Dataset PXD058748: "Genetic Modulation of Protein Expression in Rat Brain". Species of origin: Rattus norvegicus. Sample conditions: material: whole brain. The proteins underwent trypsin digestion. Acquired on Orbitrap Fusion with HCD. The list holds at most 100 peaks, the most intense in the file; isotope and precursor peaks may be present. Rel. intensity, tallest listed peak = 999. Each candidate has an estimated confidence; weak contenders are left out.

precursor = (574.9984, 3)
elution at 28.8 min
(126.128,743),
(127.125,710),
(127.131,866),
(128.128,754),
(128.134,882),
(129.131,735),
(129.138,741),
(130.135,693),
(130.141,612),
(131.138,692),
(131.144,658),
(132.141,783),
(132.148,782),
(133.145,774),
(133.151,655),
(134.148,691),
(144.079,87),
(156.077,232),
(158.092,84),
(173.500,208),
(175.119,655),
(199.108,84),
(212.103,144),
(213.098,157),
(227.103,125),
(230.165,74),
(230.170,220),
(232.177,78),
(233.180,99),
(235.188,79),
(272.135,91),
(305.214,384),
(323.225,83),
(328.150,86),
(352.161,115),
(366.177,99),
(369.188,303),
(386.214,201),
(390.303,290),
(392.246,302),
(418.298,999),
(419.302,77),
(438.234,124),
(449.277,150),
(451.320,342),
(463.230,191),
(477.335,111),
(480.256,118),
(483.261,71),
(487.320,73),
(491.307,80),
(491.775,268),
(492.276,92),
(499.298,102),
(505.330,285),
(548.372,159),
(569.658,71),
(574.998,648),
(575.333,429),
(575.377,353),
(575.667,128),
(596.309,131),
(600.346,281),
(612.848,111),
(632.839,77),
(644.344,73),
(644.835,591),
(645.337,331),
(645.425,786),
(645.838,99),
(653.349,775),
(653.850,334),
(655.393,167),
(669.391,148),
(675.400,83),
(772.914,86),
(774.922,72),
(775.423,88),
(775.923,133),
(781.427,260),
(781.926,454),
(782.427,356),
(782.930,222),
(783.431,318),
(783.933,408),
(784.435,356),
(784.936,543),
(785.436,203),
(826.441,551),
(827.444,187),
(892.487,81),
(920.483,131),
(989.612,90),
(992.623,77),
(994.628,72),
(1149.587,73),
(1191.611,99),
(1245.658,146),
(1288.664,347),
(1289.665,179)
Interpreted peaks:
m/z 126.128: tag reporter
m/z 127.125: tag reporter
m/z 127.131: tag reporter
m/z 128.128: tag reporter
m/z 128.134: tag reporter
m/z 129.131: tag reporter
m/z 129.138: tag reporter
m/z 130.135: tag reporter
m/z 130.141: tag reporter
m/z 131.138: tag reporter
m/z 131.144: tag reporter
m/z 132.141: tag reporter
m/z 132.148: tag reporter
m/z 133.145: tag reporter
m/z 133.151: tag reporter
m/z 134.148: tag reporter
m/z 158.092: y1-NH3
m/z 175.119: y1
m/z 199.108: int. PE-CO
m/z 212.103: int. PN
m/z 227.103: int. PE
m/z 272.135: y2-NH3
m/z 305.214: cleaved tag
m/z 328.150: int. PET
m/z 369.188: y3-NH3
m/z 386.214: y3
m/z 390.303: a1
m/z 418.298: b1
m/z 419.302: b1 13C
m/z 449.277: b5^2
m/z 480.256: int. PPER
m/z 483.261: y8-NH3^2
m/z 491.775: y8^2
m/z 492.276: y8^2 13C
m/z 499.298: y4
m/z 574.998: p^3
m/z 575.333: p^3 13C
m/z 575.667: p^3 13C2
m/z 596.309: y10-NH3^2
m/z 600.346: y5
m/z 612.848: b8^2
m/z 644.344: y11-H2O^2
m/z 644.835: y11-NH3^2
m/z 645.337: y11-NH3^2 13C
m/z 645.838: y11-NH3^2 13C2
m/z 653.349: y11^2
m/z 653.850: y11^2 13C
m/z 669.391: b9^2
m/z 826.441: y7
m/z 827.444: y7 13C
m/z 1191.611: y10-NH3
m/z 1288.664: y11-NH3
m/z 1289.665: y11-NH3 13C
Interpretation: [+304.2071]-IPPERPETLPNR, very high, 99%
Mods: a TMTpro tag on the N-terminus; Explained intensity: 71%; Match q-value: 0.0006; Organism: Rattus norvegicus; Stretches of unproven order: P2-E4, P6-E7, P10-N11